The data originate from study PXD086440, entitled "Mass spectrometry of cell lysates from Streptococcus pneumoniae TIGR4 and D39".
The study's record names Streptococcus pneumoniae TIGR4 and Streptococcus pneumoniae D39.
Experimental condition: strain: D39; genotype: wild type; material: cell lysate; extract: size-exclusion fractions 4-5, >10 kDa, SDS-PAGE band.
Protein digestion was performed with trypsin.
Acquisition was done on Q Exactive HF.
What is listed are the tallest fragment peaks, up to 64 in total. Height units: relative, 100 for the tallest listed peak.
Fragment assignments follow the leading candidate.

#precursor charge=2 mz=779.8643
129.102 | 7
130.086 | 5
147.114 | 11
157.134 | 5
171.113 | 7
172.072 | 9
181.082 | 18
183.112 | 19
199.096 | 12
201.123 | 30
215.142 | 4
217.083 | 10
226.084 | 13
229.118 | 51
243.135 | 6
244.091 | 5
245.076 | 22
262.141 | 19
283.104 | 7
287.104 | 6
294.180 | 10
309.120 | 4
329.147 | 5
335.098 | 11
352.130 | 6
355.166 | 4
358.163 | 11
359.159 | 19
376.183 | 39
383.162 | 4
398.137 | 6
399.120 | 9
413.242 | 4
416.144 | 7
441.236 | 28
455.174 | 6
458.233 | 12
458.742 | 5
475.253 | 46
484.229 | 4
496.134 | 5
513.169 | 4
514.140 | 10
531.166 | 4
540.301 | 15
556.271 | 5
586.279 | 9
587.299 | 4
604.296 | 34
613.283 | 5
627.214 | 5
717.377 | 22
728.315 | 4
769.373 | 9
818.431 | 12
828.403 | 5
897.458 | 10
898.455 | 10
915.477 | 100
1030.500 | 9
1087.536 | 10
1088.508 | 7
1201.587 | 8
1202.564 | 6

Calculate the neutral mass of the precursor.
1557.714 Da, from (m/z − 1.00728) × 2.

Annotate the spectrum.
y1 +K 147.11; y2 +D 262.14; y3 +N 376.18; y4 +V 475.25; y5 +E 604.30; y6 +L 717.38; y7 +T 818.43; y8 +P 915.48; y9 +D 1030.50; y10 +G 1087.54; y11 +N 1201.59; b2 +LD 229.12; b3 +E 358.16; y1-18 129.10; y1-17 130.09; y3-17 359.16; y4-17 458.23; y5-18 586.28; y8-18 897.46; y8-17 898.46; b4-17 455.17; b6-17 627.21; a2 201.12; int NG 172.07; int TL 215.14; int DE-28 217.08; int LE 243.14; int DE 245.08; int VND 329.15; int DENG 416.14; int PTLE 441.24; int PTLEV 540.30

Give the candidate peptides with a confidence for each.
1. LDENGDPTLEVNDK (confident, 99%)

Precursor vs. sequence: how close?
Compared with the calculated m/z (779.8652), the error amounts to -1.2 ppm.

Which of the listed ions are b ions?
b2 and b3.

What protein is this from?
Glutamine synthetase (glnA, A0A0H2ZNI4, Streptococcus pneumoniae), residues 141 to 154.